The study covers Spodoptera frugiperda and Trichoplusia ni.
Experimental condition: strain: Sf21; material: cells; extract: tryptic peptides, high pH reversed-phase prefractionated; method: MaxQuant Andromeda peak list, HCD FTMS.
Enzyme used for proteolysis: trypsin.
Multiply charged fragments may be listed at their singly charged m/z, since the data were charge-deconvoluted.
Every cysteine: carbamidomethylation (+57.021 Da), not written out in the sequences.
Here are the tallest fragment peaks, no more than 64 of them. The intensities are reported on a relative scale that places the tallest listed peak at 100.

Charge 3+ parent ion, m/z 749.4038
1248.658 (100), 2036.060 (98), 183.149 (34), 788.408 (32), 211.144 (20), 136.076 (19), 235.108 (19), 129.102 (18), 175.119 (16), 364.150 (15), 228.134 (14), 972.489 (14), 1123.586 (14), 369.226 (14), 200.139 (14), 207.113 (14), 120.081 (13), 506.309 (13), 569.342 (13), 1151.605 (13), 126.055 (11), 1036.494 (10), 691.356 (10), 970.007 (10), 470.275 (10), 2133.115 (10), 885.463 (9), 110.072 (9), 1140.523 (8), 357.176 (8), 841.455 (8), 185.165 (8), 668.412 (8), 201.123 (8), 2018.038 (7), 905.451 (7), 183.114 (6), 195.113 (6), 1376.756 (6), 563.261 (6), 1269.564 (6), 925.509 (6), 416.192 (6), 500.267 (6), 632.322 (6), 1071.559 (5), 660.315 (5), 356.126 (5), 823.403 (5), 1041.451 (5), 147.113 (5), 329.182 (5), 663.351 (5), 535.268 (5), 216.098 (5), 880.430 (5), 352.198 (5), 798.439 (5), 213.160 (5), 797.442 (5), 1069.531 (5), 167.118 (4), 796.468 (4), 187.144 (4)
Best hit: LPPPGFNFKPPEEQVVTPPR (0.99)
Precursor mass error: +0.0 ppm
Matched intensity: 60%
Bond coverage: 13 of 19
Measured neutral mass: 2245.190 Da
Fragment ions: {"175.119": "y1", "369.226": "y3", "470.275": "y4", "569.342": "y5", "668.412": "y6", "796.468": "y7", "925.509": "y8", "1151.605": "y10", "1248.658": "y11", "1376.756": "y12", "970.007": "y17++", "2036.060": "y18", "2133.115": "y19", "211.144": "b2", "352.198": "y3-NH3", "2018.038": "y18-H2O", "183.149": "a2", "167.118": "internal PP-CO", "183.114": "internal VT-H2O", "195.113": "internal PP", "200.139": "internal QV-CO", "201.123": "internal VT", "228.134": "internal QV", "357.176": "internal EQV", "416.192": "internal PGFN", "563.261": "internal PGFNF", "660.315": "internal PPGFNF", "691.356": "internal PGFNFK", "120.081": "immonium F"}